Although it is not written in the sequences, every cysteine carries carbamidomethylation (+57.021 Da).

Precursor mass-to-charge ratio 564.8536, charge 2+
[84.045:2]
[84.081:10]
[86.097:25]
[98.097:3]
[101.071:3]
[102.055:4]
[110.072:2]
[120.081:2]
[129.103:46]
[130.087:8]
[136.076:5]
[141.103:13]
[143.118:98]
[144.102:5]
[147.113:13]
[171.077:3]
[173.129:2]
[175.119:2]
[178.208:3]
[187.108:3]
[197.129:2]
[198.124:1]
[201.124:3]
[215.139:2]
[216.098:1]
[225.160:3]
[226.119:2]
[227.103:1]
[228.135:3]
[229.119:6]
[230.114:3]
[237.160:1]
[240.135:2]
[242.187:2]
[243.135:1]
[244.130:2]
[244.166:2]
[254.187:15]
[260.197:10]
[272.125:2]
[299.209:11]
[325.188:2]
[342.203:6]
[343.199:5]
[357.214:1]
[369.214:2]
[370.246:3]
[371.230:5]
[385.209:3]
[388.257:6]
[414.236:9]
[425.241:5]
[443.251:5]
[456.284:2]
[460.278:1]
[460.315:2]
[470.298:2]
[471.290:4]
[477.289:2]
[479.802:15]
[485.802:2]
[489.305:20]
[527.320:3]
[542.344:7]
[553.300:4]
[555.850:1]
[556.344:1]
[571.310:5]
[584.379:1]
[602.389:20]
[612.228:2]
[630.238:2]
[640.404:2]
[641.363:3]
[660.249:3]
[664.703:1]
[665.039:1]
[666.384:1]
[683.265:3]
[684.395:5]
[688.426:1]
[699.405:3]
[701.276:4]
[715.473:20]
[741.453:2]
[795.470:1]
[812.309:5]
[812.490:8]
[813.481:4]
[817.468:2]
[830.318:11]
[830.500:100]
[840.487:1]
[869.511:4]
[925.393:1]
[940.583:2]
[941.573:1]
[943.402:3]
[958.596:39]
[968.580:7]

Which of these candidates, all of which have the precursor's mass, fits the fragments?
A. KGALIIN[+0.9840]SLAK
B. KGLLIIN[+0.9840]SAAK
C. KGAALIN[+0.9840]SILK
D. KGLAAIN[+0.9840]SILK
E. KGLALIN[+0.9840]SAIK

Option D: KGLAAIN[+0.9840]SILK. Ion types: b and y; matched: 3 for A, 5 for B, 5 for C, 8 for D and 6 for E.

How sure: 99%
Ions assigned: 830.500 = y8; 129.103 = y1-18; 86.097 = immonium L/I; 147.113 = y1; 299.209 = b3; 260.197 = y2; 84.081 = immonium K-17; 812.490 = y8-18; 130.087 = y1-17; 371.230 = y7-18^2; 813.481 = y8-17; 869.511 = b9; 370.246 = b4; 242.187 = y2-18; 741.453 = y7-18; 460.315 = y4; 688.426 = y6; 556.344 = precursor-17^2; 555.850 = precursor-18^2